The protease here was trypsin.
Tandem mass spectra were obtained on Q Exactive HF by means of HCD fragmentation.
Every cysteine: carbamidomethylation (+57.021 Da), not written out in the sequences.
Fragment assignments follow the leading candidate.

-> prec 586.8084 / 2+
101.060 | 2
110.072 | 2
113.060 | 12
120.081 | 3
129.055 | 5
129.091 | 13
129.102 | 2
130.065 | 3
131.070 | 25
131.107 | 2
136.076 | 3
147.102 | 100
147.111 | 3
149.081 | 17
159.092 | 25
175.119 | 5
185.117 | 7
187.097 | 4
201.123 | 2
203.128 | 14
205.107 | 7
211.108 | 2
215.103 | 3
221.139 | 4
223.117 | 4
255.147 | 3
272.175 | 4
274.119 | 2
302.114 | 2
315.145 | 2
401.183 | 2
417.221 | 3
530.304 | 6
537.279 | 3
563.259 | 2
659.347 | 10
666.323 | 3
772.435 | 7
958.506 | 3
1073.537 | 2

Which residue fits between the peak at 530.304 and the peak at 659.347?
The peaks are 129.043 apart, matching glutamate (E) with residue mass 129.043.

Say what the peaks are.
y1 +R (175.119), y3 +NQ (417.221), y4 +L (530.304), y5 +E (659.347), y6 +L (772.435), y7 +W (958.506), y8 +D (1073.537), b2 +VD (215.103), b3 +W (401.183), W immonium (159.092)

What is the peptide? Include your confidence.
VDWLELNQR (confidence 0.99)